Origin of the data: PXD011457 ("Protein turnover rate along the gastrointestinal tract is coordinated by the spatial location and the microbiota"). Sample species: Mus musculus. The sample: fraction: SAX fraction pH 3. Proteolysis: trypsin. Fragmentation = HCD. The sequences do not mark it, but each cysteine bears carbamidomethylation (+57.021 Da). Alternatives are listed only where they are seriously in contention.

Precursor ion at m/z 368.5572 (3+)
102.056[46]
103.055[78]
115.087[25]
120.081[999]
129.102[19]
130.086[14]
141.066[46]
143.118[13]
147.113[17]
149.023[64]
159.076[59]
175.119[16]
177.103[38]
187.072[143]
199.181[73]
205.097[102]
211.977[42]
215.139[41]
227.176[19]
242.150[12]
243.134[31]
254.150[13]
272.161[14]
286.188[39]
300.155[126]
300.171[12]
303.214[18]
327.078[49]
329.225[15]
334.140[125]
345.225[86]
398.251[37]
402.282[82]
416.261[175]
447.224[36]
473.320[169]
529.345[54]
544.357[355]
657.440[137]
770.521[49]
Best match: FGELLAAVRK
Match probability: 99%
Next best: none found
PTMs: none
Formula: C51H86N14O13
Monoisotopic mass: 1102.6499 Da
Error: -0.1 ppm
Matched intensity: 80%
Bond coverage: 8 of 9
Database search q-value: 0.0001
Taxon: Mus musculus
Observed mass: 1102.650 Da
Residues the ladder does not order: F1-G2
Peaks accounted for: 102.056 Imm-E, 120.081 Imm-F, 129.102 y1-18, 130.086 y1-17, 147.113 y1, 159.076 GE-28 internal, 177.103 a2, 187.072 GE internal, 199.181 LL-28 internal, 205.097 b2, 215.139 EL-28 internal, 227.176 LL internal, 242.150 AAV internal, 243.134 EL internal, 286.188 y2-17, 300.155 GEL internal, 303.214 y2, 329.225 y6^2, 334.140 b3, 398.251 AAVR internal, 402.282 y3, 447.224 b4, 473.320 y4, 544.357 y5, 657.440 y6, 770.521 y7